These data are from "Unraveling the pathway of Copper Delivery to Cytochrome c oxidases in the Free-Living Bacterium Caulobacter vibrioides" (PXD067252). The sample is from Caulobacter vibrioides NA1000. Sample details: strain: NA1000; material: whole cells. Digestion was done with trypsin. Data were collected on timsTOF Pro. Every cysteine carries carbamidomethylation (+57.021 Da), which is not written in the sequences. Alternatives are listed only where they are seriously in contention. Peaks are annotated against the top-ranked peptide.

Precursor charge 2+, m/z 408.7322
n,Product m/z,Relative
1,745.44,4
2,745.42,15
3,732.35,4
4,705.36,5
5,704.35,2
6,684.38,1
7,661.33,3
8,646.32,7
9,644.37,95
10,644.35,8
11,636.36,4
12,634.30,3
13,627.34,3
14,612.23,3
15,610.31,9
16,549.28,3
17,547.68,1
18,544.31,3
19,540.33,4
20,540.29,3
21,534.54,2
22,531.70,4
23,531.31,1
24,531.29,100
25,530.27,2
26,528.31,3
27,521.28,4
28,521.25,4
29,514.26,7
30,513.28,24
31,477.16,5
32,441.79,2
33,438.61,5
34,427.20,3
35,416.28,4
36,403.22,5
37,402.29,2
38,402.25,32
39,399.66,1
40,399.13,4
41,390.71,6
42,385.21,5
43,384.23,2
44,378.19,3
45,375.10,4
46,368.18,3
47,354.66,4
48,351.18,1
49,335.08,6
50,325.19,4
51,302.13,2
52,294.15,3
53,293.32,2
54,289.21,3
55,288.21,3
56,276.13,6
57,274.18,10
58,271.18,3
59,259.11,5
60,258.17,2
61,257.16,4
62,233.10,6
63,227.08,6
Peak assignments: y2 +VR (274.18), y3 +Q (402.25), y4 +E (531.29), y5 +I (644.37), y6 +T (745.42), y2-NH3 (257.16), y4-H2O (513.28), y4-NH3 (514.26), y5-NH3 (627.34)
Peptide call: ATIEQVR
Confidence: 0.99
Modifications: none
Molecular formula: C34H61N11O12
Share of listed intensity explained: 59%
Bonds covered: 5 of 6
Source protein: Conserved hypothetical cytosolic protein (CCNA_03401, A0A0H3CET9)
Species: Caulobacter vibrioides
Order taken from the database: V6-R7